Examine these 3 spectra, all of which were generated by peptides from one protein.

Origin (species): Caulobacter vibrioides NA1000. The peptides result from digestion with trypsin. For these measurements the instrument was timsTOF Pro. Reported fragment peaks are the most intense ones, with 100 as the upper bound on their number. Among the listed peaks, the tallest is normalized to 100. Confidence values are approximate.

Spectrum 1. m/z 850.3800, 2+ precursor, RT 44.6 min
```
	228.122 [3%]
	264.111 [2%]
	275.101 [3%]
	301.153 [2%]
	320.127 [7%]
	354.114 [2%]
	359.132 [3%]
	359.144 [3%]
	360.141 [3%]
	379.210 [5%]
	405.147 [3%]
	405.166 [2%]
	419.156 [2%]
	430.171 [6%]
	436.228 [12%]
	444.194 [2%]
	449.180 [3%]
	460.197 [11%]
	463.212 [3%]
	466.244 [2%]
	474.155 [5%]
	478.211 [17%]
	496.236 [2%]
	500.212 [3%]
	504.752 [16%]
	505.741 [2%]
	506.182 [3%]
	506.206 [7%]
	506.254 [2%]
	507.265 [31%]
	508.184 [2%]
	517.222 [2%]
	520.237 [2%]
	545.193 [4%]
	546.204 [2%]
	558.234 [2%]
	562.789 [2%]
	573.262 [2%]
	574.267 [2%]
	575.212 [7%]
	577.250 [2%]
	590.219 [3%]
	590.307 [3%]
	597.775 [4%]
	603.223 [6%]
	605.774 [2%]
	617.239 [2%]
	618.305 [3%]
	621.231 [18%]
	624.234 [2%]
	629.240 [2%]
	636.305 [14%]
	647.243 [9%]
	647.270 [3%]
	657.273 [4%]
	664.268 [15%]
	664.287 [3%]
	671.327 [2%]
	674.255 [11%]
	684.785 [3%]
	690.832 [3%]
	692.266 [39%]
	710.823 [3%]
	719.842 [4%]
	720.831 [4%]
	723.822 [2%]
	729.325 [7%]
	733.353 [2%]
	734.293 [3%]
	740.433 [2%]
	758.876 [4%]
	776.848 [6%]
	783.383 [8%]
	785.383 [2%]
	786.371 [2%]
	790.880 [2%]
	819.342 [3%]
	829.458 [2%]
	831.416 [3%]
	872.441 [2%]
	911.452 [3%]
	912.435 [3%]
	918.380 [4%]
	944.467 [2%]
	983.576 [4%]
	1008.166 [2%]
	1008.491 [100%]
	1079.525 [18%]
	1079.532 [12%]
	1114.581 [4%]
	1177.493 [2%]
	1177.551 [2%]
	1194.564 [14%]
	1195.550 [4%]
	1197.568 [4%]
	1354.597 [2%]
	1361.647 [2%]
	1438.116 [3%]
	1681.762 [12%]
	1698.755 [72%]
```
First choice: FDGWDAPQFEAGGFR (confidence 0.99)
Labelled peaks:
b3 320.127
y3 379.210
int GWDA 430.171
y4 436.228
a4 478.211
y9-NH3^2 496.236
y9^2 504.752
b4 506.206
y5 507.265
y11^2 597.775
b5-H2O 603.223
y6-H2O 618.305
b5 621.231
y6 636.305
b6-H2O 674.255
y12^2 690.832
b6 692.266
y13-NH3^2 710.823
y14^2 776.848
y7 783.383
y8 911.452
y9 1008.491
y10 1079.525
y11-NH3 1177.551
y11 1194.564

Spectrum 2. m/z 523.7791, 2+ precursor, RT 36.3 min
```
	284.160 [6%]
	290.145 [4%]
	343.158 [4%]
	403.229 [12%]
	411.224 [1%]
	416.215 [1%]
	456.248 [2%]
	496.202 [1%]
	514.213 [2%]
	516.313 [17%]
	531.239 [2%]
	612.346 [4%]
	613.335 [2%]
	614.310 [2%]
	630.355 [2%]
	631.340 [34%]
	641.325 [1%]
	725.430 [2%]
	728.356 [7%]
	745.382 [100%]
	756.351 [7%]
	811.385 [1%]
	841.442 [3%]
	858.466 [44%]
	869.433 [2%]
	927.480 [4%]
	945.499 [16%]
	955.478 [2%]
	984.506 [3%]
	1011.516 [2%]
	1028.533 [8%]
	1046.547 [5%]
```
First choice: TSINDLLRD (confidence 0.99)
Labelled peaks:
b3-H2O 284.160
y2 290.145
int IND 343.158
y3 403.229
b4 416.215
b5-NH3 514.213
y4 516.313
b5 531.239
y5-H2O 613.335
y5-NH3 614.310
y5 631.340
y6-NH3 728.356
y6 745.382
y7-NH3 841.442
y7 858.466
y8-H2O 927.480
y8 945.499
prec 1046.547

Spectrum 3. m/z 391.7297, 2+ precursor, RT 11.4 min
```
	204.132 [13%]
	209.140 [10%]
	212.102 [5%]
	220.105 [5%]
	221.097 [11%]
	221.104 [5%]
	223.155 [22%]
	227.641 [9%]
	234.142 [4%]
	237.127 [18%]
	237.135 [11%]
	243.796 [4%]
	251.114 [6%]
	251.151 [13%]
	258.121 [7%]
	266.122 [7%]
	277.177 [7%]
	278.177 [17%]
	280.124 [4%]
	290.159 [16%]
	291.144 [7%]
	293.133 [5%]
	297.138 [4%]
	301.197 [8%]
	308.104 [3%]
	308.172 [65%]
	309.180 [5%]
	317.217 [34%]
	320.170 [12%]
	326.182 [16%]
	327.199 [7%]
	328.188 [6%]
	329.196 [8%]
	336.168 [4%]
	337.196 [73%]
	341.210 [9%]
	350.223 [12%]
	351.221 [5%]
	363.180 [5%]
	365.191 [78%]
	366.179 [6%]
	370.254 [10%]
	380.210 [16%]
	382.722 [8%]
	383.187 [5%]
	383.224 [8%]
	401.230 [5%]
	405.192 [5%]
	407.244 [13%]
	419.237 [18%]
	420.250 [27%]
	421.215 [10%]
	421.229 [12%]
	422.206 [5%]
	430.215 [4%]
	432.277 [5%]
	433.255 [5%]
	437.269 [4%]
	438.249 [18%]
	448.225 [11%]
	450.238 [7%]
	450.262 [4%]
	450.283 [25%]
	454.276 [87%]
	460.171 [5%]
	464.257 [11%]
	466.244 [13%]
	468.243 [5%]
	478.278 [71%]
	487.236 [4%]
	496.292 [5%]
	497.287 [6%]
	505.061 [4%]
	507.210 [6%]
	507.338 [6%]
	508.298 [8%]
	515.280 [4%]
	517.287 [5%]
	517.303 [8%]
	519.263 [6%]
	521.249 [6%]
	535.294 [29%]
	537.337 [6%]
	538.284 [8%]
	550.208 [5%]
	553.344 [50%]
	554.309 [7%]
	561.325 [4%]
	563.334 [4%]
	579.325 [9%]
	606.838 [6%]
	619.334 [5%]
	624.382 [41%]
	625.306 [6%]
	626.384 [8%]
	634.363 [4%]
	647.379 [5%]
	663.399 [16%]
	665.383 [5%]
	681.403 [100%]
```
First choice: TGAVHIGK (confidence 0.99)
Labelled peaks:
y2 204.132
b3-H2O 212.102
y4^2 227.641
y5^2 277.177
int AVH 308.172
y3 317.217
y7^2 341.210
int GAVH 365.191
prec-H2O^2 382.722
b5-H2O 448.225
y4 454.276
b5 466.244
y5 553.344
b6 579.325
y6 624.382
y7 681.403

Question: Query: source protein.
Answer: 2,3,4,5-tetrahydropyridine-2,6-dicarboxylate N-succinyltransferase (dapD, Q9ABE7).

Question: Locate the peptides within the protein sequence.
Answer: FDGWDAPQFEAGGFR (94-108), TGAVHIGK (223-230), TSINDLLRD (268-276).

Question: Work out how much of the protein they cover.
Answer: They cover 12% of the protein, 32 of its 276 residues.